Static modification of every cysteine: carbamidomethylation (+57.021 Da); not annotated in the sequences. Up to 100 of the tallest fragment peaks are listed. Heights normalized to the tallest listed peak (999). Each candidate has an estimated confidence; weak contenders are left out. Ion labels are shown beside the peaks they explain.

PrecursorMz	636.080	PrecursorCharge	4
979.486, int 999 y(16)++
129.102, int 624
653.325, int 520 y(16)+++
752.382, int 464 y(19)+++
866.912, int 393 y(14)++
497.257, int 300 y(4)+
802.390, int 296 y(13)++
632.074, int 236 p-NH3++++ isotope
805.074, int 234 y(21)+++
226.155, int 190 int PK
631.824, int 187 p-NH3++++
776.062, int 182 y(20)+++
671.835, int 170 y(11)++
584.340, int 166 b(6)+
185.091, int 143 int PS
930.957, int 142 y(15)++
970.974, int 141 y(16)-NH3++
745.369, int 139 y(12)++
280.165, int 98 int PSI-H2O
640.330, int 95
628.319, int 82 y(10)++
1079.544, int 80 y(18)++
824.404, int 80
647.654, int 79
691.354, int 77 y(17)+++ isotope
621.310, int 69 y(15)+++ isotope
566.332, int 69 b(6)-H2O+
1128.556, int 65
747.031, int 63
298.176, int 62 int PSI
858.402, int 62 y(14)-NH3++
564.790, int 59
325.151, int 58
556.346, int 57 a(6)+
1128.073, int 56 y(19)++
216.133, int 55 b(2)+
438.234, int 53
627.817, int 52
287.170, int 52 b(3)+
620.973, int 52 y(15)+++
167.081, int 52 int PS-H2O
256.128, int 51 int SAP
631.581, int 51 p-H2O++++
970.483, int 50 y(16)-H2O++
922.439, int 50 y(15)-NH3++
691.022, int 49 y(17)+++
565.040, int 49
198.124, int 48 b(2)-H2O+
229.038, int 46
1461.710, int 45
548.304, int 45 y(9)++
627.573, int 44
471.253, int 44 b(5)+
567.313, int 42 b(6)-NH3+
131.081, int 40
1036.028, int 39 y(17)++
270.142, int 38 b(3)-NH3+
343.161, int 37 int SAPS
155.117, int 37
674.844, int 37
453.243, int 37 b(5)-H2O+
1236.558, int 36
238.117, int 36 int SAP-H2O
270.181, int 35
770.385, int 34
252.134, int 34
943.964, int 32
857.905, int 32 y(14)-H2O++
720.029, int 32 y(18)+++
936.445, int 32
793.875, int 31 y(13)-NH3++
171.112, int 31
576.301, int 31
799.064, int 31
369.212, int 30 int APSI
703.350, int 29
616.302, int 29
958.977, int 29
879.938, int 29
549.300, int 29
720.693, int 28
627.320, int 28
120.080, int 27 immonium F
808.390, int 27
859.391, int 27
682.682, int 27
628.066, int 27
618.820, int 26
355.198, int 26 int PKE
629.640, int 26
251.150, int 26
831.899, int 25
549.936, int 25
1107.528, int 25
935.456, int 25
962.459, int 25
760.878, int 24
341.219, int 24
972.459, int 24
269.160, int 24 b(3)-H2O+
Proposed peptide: KSAPSIPKENFSCLTRLDHNRA, probability 99%
Modifications: only the fixed ones | Share of listed intensity explained: 73% | Bonds covered: 14 of 21 | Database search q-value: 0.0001 | Protein match: Malate dehydrogenase, cytoplasmic (MDH1, P40925) | Species: Homo sapiens | Observed mass: 2540.291 Da

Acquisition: Derived from Homo sapiens. Experimental condition: material: frontal cortex; clinical group: Alzheimer's disease. Cleaved with Lys-N. Peptides were fragmented with HCD and the spectra were recorded on Orbitrap Eclipse.